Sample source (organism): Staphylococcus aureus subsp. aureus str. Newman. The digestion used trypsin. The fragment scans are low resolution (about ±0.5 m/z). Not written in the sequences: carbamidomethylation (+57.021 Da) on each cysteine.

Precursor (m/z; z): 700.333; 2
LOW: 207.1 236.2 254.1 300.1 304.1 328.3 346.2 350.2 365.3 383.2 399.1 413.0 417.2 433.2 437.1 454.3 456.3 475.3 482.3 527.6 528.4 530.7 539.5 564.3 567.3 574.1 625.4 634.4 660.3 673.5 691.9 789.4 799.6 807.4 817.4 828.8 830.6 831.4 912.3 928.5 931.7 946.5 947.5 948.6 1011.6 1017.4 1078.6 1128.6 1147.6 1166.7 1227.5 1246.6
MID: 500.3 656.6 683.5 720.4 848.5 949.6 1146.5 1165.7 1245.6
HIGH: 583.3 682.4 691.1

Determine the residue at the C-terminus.
K (lysine).

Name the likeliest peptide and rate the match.
SFSETQHEAEVK(+8)
Certainty: almost certain, 99%

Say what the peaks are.
207.1 = a2, 236.2 = y2-H2O, 254.1 = y2, 304.1 = b3-H2O, 365.3 = y3-H2O, 383.2 = y3, 433.2 = b4-H2O, 454.3 = y4, 475.3 = y8^2, 583.3 = y5, 691.1 = parent-H2O^2, 720.4 = y6, 789.4 = a7, 817.4 = b7, 831.4 = y7-NH3, 848.5 = y7, 928.5 = b8-H2O, 946.5 = b8, 947.5 = b8 13C, 949.6 = y8, 1017.4 = b9, 1078.6 = y9, 1128.6 = b10-H2O, 1146.5 = b10, 1147.6 = b10 13C, 1165.7 = y10, 1166.7 = y10 13C, 1227.5 = b11-H2O, 1245.6 = b11, 1246.6 = b11 13C